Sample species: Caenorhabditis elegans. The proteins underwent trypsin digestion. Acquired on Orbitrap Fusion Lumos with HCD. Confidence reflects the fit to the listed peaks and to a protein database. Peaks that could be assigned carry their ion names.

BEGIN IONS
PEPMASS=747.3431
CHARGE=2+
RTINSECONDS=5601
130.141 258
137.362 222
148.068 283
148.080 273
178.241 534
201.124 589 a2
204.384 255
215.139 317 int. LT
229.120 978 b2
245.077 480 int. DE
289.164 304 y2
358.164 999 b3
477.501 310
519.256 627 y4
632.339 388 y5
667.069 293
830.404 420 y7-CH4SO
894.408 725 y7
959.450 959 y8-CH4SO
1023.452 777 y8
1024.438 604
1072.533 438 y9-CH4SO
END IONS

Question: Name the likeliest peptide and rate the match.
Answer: {"IDELEDM[Oxidation]LTENR": "99%"}

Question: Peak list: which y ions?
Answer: y2, y4, y5, y7 and y8.

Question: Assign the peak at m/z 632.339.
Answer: The ion observed at m/z 632.339 is y5. It represents the last 5 residues (LTENR), charge 1+.

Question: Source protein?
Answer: Probable NADH dehydrogenase [ubiquinone] iron-sulfur protein 2, mitochondrial (gas-1, Q93873), residues 274 to 285 (not unique: other genes encoding it, 1).

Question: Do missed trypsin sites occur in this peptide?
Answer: None were missed.